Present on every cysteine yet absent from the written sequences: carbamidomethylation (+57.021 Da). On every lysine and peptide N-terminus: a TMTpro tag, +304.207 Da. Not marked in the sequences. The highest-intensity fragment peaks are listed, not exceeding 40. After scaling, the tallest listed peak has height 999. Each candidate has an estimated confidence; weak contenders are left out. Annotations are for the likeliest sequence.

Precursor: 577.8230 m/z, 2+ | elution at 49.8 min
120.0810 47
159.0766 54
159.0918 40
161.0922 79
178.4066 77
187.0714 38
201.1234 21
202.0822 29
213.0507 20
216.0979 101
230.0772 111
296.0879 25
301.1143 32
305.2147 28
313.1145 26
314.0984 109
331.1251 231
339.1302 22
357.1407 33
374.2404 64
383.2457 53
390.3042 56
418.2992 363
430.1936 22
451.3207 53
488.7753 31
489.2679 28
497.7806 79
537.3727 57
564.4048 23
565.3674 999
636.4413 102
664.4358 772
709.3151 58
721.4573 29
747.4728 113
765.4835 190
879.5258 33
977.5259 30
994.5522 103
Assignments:
- 161.0922: y2 +AA
- 418.2992: b1 +L
- 565.3674: b2 +F
- 664.4358: b3 +V
- 765.4835: b4 +T
- 879.5258: b5 +N
- 994.5522: b6 +D
- 747.4728: b4-18
- 977.5259: b6-17
- 390.3042: a1
- 537.3727: a2
- 636.4413: a3
- 159.0766: int DA-28
- 187.0714: int DA
- 201.1234: int VT
- 202.0822: int ND-28
- 216.0979: int TN
- 230.0772: int ND
- 301.1143: int NDA
- 313.1145: int TND-18
- 331.1251: int TND
- 430.1936: int VTND
- 120.0810: imm F
- 305.2147: intact tag
Interpretation: LFVTNDAA, probability 99%
Chemical formula: C46[13C]7H84N10[15N]2O16
Calculated mass: 1153.6304 Da
Precursor error: +0.9 ppm
Matched intensity: 83%
Bond coverage: 6 of 7
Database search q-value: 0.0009
Precursor neutral mass: 1153.631 Da
Peptide ends: one end was not made by the enzyme

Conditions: The sample derives from Homo sapiens. Proteins were subjected to digestion with trypsin. Instrument: Orbitrap Fusion Lumos (fragmentation by HCD).